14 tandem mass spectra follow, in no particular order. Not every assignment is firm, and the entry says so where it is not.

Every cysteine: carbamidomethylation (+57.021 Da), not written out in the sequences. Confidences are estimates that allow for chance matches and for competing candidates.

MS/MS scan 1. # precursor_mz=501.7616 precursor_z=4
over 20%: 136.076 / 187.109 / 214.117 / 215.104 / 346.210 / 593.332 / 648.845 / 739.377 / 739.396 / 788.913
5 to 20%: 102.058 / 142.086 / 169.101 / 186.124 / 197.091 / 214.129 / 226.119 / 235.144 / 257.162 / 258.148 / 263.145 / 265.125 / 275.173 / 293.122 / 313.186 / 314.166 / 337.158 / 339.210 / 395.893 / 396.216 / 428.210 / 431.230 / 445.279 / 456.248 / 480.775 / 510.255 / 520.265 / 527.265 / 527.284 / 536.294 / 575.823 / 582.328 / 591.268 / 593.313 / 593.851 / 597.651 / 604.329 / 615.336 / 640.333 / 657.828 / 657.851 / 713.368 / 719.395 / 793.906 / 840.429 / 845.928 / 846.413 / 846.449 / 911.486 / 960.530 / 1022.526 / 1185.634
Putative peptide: DVVNVYEPQLQHHVAQK (prob. 0.99)
Precursor mass error: -2.6 ppm; Backbone bonds with an ion: 12 of 16; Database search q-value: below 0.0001; Taxon: Homo sapiens
Ions assigned: y2 275.173 | y3 346.210 | y4 445.279 | y5 582.328 | y6 719.395 | y8 960.530 | y8^2 480.775 | y10 1185.634 | y10^2 593.332 | y10^3 395.893 | y11^2 657.851 | y12^2 739.377 | y13^2 788.913 | y14^2 845.928 | b2 215.104 | b3 314.166 | b4 428.210 | b5 527.284 | y2-18 257.162 | y2-17 258.148 | y9-17^2 536.294 | y11-18^2 648.845 | b2-18 197.091 | b5-17 510.255 | a2 187.109 | internal-VN-28 186.124 | internal-VN 214.117 | internal-PQ 226.119 | internal-VVN 313.186 | immonium Y 136.076

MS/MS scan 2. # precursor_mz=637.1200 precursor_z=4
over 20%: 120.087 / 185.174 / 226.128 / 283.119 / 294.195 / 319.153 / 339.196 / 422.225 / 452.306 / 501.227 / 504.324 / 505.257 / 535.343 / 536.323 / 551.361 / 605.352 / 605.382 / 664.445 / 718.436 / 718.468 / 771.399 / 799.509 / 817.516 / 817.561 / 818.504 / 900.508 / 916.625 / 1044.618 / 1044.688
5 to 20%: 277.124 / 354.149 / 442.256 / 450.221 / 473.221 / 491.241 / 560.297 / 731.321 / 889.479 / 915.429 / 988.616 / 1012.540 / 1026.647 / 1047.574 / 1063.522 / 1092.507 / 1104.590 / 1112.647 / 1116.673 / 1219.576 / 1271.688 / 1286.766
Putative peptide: VLPQLLTAFEFGNAGAVVLTPLFK (prob. 0.90)
Precursor mass error: +6.0 ppm; Backbone bonds with an ion: 6 of 23; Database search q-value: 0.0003; Taxon: Homo sapiens
Ions assigned: y4 504.324 | y7 817.516 | y13 1286.766 | b5 551.361 | b6 664.445 | b10 1112.647 | y7-18 799.509 | y10-18 1026.647

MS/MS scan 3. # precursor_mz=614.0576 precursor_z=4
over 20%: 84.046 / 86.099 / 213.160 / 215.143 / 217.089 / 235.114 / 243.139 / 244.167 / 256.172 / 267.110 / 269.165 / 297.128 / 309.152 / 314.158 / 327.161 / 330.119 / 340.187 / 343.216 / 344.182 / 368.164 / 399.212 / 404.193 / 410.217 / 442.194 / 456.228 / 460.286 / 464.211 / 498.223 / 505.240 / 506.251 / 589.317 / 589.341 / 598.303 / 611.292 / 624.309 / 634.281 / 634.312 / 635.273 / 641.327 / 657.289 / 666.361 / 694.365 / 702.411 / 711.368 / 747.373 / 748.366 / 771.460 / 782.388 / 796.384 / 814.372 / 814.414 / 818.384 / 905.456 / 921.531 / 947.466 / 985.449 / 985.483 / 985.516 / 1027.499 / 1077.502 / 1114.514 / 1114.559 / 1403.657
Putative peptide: LAAAQGQAPLEPTQDGSAIETCPK (prob. 0.90)
Precursor mass error: +4.4 ppm; Backbone bonds with an ion: 10 of 23; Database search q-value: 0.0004; Taxon: Homo sapiens
Ions assigned: y2 244.167 | y3 404.193 | y4 505.240 | y5 634.281 | y6 747.373 | y8 905.456 | y10 1077.502 | y13 1403.657 | b8 711.368 | b10 921.531 | y15-18^2 814.372 | b8-17 694.365 | internal-PLE 340.187 | internal-IET 344.182 | internal-PTQD 442.194 | immonium L/I 86.099

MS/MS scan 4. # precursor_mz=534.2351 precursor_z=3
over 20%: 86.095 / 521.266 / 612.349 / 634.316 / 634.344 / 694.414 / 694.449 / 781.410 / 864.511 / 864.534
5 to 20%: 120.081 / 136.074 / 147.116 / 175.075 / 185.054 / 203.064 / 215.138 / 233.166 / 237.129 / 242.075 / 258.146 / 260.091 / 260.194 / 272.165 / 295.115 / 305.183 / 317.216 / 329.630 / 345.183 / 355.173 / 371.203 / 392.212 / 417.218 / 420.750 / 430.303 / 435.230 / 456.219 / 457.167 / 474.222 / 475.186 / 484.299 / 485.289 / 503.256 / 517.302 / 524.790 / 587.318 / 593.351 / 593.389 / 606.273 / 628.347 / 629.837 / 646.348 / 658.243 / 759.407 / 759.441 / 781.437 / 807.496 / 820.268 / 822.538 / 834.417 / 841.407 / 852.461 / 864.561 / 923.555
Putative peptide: QWCNCAFLESSAK (prob. 0.99)
Precursor mass error: +1.5 ppm; Backbone bonds with an ion: 6 of 12; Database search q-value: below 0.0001; Taxon: Homo sapiens
Ions assigned: y3 305.183 | y4 392.212 | y5 521.266 | y6 634.344 | y7 781.410 | y8 852.461 | y5-18 503.256 | b3-18 457.167 | immonium L/I 86.095 | immonium F 120.081

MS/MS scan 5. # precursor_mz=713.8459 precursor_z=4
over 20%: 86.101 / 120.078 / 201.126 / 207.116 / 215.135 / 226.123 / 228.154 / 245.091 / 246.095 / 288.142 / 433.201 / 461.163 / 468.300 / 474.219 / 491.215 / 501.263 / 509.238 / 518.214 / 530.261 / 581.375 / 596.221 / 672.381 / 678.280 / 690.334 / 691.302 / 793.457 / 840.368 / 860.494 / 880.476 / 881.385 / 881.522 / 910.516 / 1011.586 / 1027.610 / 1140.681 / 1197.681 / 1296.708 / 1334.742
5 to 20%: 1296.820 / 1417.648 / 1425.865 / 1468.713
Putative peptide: MNLDPFSQYSDEEVWTSLELAHLK (prob. 0.90)
Precursor mass error: +6.0 ppm; Backbone bonds with an ion: 6 of 23; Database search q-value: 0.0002; Taxon: Homo sapiens
Ions assigned: y4 468.300 | y5 581.375 | y9 1011.586 | y10 1197.681 | y11 1296.708 | b2 246.095 | immonium F 120.078

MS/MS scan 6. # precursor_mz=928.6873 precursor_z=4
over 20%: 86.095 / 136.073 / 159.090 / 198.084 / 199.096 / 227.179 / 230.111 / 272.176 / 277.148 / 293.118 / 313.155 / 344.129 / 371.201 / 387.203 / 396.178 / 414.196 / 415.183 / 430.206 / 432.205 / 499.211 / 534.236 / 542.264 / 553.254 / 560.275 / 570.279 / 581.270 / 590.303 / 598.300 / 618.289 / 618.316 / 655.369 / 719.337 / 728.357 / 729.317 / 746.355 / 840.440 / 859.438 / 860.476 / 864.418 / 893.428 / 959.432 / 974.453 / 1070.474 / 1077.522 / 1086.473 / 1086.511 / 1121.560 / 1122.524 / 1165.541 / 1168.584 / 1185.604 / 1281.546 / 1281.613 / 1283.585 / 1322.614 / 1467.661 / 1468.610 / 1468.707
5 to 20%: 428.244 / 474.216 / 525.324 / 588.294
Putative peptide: ILCSNPNTGEVLYELPTNTQWCFDIQWCPR (prob. 0.90)
Precursor mass error: +6.6 ppm; Backbone bonds with an ion: 12 of 29; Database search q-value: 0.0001; Taxon: Homo sapiens
Ions assigned: y2 272.176 | y3 432.205 | y4 618.289 | y5 746.355 | y6 859.438 | y7 974.453 | y9 1281.546 | y10 1467.661 | b2 227.179 | b3 387.203 | b5 588.294 | b10 1086.473 | y3-18 414.196 | y3-17 415.183 | y5-17 729.317 | b5-18 570.279 | b12-17 1281.613 | internal-PNT 313.155 | internal-PTNTQ 542.264 | immonium L/I 86.095 | immonium Y 136.073 | immonium W 159.090

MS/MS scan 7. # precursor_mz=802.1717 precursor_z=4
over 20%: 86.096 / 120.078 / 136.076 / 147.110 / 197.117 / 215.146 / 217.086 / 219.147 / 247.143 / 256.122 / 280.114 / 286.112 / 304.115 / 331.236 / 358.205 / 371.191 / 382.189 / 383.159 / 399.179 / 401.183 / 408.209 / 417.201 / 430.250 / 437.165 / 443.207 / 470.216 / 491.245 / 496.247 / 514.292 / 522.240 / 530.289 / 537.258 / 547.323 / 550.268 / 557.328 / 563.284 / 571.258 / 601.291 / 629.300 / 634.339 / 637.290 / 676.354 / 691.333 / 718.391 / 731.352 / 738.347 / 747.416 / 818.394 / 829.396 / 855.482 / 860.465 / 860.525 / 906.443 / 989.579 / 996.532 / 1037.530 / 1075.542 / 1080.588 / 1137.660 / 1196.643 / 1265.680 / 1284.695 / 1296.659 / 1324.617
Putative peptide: VFLPSHSLDTVSPSDTLLCFELLSSELAK (prob. 0.90)
Precursor mass error: +9.7 ppm; Backbone bonds with an ion: 9 of 28; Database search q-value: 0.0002; Taxon: Homo sapiens
Ions assigned: y3 331.236 | y5 547.323 | y6 634.339 | y7 747.416 | y8 860.525 | y11 1296.659 | b2 247.143 | b9 996.532 | b11 1196.643 | y5-17 530.289 | b12-18 1265.680 | a2 219.147 | internal-SDT 304.115 | internal-SLDT 417.201 | immonium L/I 86.096 | immonium F 120.078

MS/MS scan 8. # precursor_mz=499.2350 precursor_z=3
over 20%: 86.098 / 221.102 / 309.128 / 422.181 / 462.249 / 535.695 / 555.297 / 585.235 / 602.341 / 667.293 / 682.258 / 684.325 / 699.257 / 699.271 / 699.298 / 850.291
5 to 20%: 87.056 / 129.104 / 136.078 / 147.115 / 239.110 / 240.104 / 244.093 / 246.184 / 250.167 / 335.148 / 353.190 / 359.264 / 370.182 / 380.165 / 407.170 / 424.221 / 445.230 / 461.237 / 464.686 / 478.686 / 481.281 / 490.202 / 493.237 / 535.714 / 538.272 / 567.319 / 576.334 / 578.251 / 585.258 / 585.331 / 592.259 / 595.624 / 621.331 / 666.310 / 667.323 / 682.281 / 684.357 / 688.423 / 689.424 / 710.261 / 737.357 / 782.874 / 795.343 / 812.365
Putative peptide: QQIANELNYSCR (prob. 0.99)
Precursor mass error: -3.6 ppm; Backbone bonds with an ion: 6 of 11; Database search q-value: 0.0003; Taxon: Homo sapiens
Ions assigned: y2 335.148 | y3 422.181 | y4 585.235 | y5 699.298 | y6 812.365 | b5 555.297 | b6 684.325 | y5-17 682.258 | y6-17 795.343 | b2-18 239.110 | b4-17 424.221 | b5-17 538.272 | b6-18 666.310 | b6-17 667.293 | prec-18^3 493.237 | immonium L/I 86.098 | immonium N 87.056 | immonium Y 136.078

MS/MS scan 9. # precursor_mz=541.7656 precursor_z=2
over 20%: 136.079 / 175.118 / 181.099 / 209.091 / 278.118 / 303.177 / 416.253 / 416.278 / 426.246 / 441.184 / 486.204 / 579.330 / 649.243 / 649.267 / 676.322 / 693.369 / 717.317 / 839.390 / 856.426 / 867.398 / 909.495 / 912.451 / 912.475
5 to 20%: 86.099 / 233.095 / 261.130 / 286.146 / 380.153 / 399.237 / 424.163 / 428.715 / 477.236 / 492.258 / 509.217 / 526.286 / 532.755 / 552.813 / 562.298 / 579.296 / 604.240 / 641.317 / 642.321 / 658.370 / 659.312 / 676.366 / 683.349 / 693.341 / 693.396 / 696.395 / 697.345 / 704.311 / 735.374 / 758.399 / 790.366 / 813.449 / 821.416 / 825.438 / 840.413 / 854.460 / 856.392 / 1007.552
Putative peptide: EPYNYLQR (prob. 0.99)
Precursor mass error: -2.4 ppm; Backbone bonds with an ion: 6 of 7; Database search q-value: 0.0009; Taxon: Homo sapiens
Ions assigned: y1 175.118 | y2 303.177 | y3 416.253 | y4 579.330 | y5 693.369 | y6 856.426 | y6^2 428.715 | y2-17 286.146 | y3-17 399.237 | y4-17 562.298 | y6-17 839.390 | b2-18 209.091 | b4-18 486.204 | b5-18 649.267 | prec-18^2 532.755

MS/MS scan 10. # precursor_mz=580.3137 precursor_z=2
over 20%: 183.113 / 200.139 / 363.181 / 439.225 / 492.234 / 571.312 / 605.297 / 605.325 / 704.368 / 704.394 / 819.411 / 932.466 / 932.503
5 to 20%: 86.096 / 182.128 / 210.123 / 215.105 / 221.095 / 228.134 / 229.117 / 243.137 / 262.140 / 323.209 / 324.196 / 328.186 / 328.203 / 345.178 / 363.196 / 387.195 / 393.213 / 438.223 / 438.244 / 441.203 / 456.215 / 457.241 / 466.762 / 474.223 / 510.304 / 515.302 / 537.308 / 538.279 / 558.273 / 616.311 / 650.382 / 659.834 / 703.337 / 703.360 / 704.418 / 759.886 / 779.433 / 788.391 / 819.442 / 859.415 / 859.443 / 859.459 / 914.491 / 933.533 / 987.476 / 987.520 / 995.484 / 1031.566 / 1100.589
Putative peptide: QVIDVLETDK (prob. 0.99)
Precursor mass error: -0.3 ppm; Backbone bonds with an ion: 8 of 9; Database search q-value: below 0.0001; Taxon: Homo sapiens
Ions assigned: y2 262.140 | y3 363.181 | y4 492.234 | y5 605.325 | y6 704.394 | y7 819.411 | y8 932.503 | y9 1031.566 | b2 228.134 | y3-18 345.178 | y4-18 474.223 | y8-18 914.491 | b2-18 210.123 | b3-18 323.209 | b3-17 324.196 | b4-17 439.225 | b5-18 537.308 | b5-17 538.279 | b6-18 650.382 | b7-18 779.433 | a2 200.139 | prec-18^2 571.312 | internal-DV 215.105 | internal-LE 243.137 | internal-VID 328.186 | immonium L/I 86.096

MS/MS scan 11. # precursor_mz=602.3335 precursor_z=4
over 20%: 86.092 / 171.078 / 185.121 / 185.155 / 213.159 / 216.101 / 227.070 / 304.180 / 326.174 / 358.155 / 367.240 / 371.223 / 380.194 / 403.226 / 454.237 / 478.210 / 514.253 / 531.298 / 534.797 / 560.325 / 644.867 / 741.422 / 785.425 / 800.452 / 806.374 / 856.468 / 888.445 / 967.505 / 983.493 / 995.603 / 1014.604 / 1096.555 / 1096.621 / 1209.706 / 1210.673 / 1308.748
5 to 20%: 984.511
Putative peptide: NTFQLLHEILVIEDPIQVER (prob. 0.90)
Precursor mass error: +3.9 ppm; Backbone bonds with an ion: 7 of 19; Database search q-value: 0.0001; Taxon: Homo sapiens
Ions assigned: y3 403.226 | y4 531.298 | y6 741.422 | y6^2 371.223 | y7 856.468 | b2 216.101 | b8 983.493 | b11 1308.748 | y8-18 967.505 | internal-DPI 326.174 | internal-DPIQ 454.237

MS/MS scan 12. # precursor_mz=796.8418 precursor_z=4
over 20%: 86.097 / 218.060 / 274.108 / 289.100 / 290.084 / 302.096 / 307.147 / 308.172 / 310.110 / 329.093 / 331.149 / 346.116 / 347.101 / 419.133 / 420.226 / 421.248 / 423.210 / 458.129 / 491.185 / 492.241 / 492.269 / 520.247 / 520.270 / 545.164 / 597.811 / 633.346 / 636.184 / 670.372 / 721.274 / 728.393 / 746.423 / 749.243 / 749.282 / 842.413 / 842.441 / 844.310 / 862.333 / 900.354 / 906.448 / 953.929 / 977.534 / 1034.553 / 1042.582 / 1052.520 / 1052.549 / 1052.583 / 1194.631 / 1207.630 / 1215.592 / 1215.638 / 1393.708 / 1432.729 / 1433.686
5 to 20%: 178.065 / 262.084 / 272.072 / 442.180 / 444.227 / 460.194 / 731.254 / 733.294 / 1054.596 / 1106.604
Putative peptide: CEECGLLLSSEGECQGCYPLDGHILCK (prob. 0.90)
Precursor mass error: -1.8 ppm; Backbone bonds with an ion: 11 of 26; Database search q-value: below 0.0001; Taxon: Homo sapiens
Ions assigned: y2 307.147 | y3 420.226 | y5 670.372 | y7 842.413 | y9 1052.549 | y10 1215.638 | y16^2 953.929 | b2 290.084 | b3 419.133 | b5 636.184 | b7 862.333 | y9-18 1034.553 | b2-18 272.072 | b6-18 731.254 | a2 262.084 | internal-GHI 308.172 | immonium L/I 86.097

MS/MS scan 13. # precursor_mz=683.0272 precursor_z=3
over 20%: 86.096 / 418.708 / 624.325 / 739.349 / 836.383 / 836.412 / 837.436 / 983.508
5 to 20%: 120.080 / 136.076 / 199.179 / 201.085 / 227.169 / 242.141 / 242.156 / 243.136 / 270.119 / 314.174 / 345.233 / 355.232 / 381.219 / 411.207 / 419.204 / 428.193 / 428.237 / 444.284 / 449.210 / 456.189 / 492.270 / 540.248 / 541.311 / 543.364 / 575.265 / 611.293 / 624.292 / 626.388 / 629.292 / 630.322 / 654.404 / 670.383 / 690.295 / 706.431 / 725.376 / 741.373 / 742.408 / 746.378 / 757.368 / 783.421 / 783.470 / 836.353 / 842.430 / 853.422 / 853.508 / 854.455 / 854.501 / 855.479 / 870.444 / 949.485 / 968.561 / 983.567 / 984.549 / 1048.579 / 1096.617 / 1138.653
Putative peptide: YDPSIGIYGLDFYVVLGR (prob. 0.85)
Precursor mass error: +6.6 ppm; Backbone bonds with an ion: 5 of 17
Ions assigned: y5 543.364 | y6 706.431 | y7 853.508 | y9^2 541.311 | b7 746.378 | immonium L/I 86.096 | immonium F 120.080 | immonium Y 136.076

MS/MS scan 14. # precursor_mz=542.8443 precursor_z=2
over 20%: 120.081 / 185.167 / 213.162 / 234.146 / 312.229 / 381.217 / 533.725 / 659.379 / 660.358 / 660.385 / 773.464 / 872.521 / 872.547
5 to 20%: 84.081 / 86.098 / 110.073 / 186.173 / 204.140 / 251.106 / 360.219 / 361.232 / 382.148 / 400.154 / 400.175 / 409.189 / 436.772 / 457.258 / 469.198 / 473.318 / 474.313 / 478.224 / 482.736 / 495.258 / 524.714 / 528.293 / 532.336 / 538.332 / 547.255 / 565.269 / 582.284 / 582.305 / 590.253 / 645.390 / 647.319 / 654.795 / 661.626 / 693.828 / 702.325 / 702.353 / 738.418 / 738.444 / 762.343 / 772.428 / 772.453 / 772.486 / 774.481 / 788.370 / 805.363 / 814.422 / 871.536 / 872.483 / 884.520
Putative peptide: LVVLGSRGVGK (prob. 0.60); or VLVIGELGVGK at M+1 (prob. 0.25)
More than one sequence is compatible with the scan.
Ions assigned, assuming the first: y4 360.219 | y7 660.385 | y8 773.464 | y9 872.521 | y9^2 436.772 | b2 213.162 | b3 312.229 | a2 185.167 | immonium K-17 84.081 | immonium L/I 86.098

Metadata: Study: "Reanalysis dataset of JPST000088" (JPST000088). The origin of the sample is Homo sapiens. Raw data were re-searched with three search engines and a combined score under target-decoy FDR control. Runs are repeated analyses of the same fibroblast line, with no experimental groups. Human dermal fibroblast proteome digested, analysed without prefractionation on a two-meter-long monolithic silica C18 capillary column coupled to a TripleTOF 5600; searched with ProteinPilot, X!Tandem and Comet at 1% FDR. Peptides were generated by digestion with trypsin. The instrument used was TripleTOF 5600.